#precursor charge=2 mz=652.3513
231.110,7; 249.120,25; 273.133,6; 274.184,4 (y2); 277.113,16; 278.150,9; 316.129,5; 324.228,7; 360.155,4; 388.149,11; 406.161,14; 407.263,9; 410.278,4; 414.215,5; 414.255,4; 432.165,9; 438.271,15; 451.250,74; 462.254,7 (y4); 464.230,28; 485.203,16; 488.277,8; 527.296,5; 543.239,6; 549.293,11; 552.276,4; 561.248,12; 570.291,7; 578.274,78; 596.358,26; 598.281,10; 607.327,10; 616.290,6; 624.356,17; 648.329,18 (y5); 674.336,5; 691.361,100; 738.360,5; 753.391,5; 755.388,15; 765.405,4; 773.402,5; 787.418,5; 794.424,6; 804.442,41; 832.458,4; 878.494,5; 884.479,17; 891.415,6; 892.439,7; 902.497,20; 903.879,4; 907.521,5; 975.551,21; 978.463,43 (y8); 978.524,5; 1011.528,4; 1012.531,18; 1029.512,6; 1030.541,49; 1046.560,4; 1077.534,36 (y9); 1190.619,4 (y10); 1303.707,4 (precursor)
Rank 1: LLVSGWWGMVR, 90%
Precursor mass error: -2.0 ppm
Explained intensity: 12%
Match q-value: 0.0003
From protein: Delta(14)-sterol reductase TM7SF2 (TM7SF2, O76062)
Observed mass: 1302.688 Da
Order not shown by the fragments: S4-W6, G8-M9, V10-R11

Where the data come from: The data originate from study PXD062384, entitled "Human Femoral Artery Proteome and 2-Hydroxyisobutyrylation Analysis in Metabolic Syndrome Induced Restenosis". The origin of the sample is Homo sapiens. The sample was digested using trypsin. The instrument used was timsTOF Pro. Where isotope peaks gave a fragment's charge, it was converted to its singly charged m/z.